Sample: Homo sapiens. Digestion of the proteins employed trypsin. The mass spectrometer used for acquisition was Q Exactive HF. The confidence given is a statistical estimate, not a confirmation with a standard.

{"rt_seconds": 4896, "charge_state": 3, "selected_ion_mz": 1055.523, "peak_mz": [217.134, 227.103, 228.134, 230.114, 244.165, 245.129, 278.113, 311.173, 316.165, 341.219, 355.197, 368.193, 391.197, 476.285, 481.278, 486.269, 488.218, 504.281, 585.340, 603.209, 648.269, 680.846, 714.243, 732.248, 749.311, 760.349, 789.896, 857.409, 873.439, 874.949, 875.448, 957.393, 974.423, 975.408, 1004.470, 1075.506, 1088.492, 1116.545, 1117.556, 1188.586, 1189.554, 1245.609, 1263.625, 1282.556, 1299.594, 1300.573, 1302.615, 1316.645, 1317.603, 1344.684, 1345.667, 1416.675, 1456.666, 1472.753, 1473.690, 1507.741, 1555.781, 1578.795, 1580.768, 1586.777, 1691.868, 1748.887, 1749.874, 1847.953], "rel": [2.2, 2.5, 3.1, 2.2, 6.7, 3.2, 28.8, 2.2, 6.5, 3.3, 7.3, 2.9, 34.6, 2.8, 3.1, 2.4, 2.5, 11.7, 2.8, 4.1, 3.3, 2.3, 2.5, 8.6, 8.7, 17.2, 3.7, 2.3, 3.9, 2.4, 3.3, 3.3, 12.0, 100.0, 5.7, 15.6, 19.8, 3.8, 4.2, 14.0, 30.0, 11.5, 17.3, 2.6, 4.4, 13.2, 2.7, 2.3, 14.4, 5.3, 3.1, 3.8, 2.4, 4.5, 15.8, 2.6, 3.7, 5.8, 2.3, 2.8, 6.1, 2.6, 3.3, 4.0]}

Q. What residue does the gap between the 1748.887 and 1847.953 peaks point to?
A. It works out to 99.066, which fits valine (V) (residue mass 99.068).

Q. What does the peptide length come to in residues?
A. Number of residues: 27.

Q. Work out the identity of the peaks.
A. 244.165 y2, 648.269 y5, 749.311 y6, 975.408 y8, 1088.492 y9, 1189.554 y10, 1317.603 y11, 1416.675 y12, 1473.690 y13, 1586.777 y14, 278.113 b2, 391.197 b3, 504.281 b4, 1116.545 b9, 1263.625 b10, 680.846 b11^2, 1507.741 b12, 1578.795 b13, 789.896 b13^2, 1691.868 b14, 1748.887 b15, 874.949 b15^2, 1847.953 b16, 355.197 y3-H2O, 957.393 y8-H2O, 1299.594 y11-H2O, 1300.573 y11-NH3, 1456.666 y13-NH3, 486.269 b4-H2O, 1245.609 b10-H2O, 476.285 a4, 217.134 int FP-CO, 227.103 int PE, 228.134 int NI, 230.114 int QT, 245.129 int FP, 316.165 int PFA, 341.219 int NIL, 585.340 int PFALGV, 603.209 int PQ[+0.9840]TC[+57.0215]D, 732.248 int PQ[+0.9840]TC[+57.0215]DE, 760.349 int PEKEEF, 875.448 b15^2 13C, 1117.556 b9 13C

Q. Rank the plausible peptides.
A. YNILPEKEEFPFALGVQTLPQ[+0.9840]TC[+57.0215]DEPK (confidence 0.98)

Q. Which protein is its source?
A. Alpha-2-macroglobulin (A2M, P01023), residues 1330 to 1356.

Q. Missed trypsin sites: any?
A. 1 in total, after K7.

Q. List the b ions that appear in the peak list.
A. b2, b3, b4, b9, b10, b11, b12, b13, b14, b15 and b16.

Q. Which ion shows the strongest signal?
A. That peak, m/z 975.408, is y8: the last 8 residues (PQTCDEPK), charge 1+.